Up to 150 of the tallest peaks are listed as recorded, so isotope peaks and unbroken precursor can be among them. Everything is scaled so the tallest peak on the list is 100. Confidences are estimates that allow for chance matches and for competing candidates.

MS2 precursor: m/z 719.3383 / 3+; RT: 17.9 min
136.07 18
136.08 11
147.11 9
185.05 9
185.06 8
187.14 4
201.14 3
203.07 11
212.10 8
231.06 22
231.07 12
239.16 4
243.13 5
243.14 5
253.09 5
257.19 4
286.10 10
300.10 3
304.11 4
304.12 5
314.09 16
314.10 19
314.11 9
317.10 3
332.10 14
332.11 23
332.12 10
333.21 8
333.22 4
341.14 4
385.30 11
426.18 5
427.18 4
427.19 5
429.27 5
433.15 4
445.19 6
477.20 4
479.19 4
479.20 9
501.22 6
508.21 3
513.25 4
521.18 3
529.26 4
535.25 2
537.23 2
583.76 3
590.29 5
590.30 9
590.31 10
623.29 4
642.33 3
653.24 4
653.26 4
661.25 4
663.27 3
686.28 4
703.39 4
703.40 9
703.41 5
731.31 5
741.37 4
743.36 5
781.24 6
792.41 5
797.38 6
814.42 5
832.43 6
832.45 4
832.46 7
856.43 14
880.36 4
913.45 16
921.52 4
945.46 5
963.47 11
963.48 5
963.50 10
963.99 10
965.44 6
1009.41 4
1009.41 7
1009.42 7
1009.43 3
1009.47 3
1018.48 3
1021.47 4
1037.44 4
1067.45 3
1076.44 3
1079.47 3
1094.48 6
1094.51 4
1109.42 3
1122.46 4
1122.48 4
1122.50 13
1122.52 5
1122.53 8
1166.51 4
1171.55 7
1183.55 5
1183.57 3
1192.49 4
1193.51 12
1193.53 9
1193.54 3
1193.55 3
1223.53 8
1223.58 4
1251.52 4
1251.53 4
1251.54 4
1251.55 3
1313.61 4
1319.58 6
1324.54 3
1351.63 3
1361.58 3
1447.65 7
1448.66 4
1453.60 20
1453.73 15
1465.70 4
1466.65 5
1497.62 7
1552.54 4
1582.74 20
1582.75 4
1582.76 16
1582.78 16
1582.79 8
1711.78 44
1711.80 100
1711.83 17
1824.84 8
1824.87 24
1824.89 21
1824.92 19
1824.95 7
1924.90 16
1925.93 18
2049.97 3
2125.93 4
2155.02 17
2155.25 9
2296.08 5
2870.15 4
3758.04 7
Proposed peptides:
1. DDTLEENRGYMEIEQSVK (secure)
Modifications: none; Elemental formula: C89H142N24O36S; Theoretical neutral mass: 2154.9739 Da; Precursor mass error: +8.9 ppm; Share of listed intensity explained: 31%; Bonds covered: 12 of 17; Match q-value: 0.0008; From protein: Keratinocyte-associated transmembrane protein 2 (KCT2, Q8NC54); Species: Homo sapiens; Order not fixed by the main ion series: N7-R8, G9-Y10, E14-Q15, S16-V17
Peak annotations: y14 = 1711.80, y15 = 1824.87, b3 = 332.11, b2 = 231.06, b12 = 1453.60, b3-H2O = 314.10, y12 = 1453.73, b10 = 1193.51, a2 = 203.07, y16²⁺ = 963.47, imm. Y = 136.08, y5 = 590.31, y16²⁺ M+1 = 963.99, y1 = 147.11, y6 = 703.40, y3 = 333.21, b4 = 445.19, a3 = 304.12, y10 = 1183.55, y8 = 963.48, y7-H2O = 814.42, y8-H2O = 945.46, b4-H2O = 427.19, y13 = 1582.75, y7 = 832.45, b11 = 1324.54, y10-NH3²⁺ = 583.76, int(YMEI) = 537.23

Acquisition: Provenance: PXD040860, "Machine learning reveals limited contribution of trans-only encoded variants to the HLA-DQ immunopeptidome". The sample was taken from Homo sapiens. The sample: run type: fraction series; strain: IHW09061; material: HLA-homozygous B lymphoblastoid cells; medium: RPMI with 15% fetal bovine serum and sodium pyruvate; extract: HLA-DQ-bound peptides (SPVL3 antibody affinity eluate); fraction: RP-HPLC fraction 21. The peptides went into the measurement without being digested by a protease. Recorded on TripleTOF 5600.